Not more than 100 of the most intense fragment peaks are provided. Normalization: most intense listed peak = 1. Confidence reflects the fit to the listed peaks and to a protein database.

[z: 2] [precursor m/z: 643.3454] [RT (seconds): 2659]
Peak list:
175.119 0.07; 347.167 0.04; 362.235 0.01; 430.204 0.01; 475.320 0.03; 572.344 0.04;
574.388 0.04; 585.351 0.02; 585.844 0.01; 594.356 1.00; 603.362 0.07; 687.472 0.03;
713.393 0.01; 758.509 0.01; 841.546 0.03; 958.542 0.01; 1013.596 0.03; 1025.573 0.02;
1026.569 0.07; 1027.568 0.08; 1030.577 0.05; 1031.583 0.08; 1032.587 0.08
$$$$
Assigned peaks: 175.119 (y1); 347.167 (y3); 362.235 (b1); 475.320 (b2); 574.388 (b3); 687.472 (b4); 758.509 (b5); 430.204 (y4-H3PO4); 713.393 (y7-H3PO4); 841.546 (b6-H3PO4); 1013.596 (b8-H3PO4); 594.356 (prec-H3PO4++)
Proposed sequence: (tmtpro)-GIVIAT(ph)GDR
Estimated confidence: almost certain
Error: -0.1 ppm; Explained intensity: 71%; Organism: Homo sapiens; Observed mass: 1284.676 Da; Stretches of unproven order: G7-D8

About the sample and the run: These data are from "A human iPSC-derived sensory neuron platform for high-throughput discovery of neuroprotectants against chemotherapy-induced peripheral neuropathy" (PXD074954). Organism(s): Homo sapiens. Digested with trypsin. For these measurements the instrument was Orbitrap Ascend and fragmentation was done by HCD.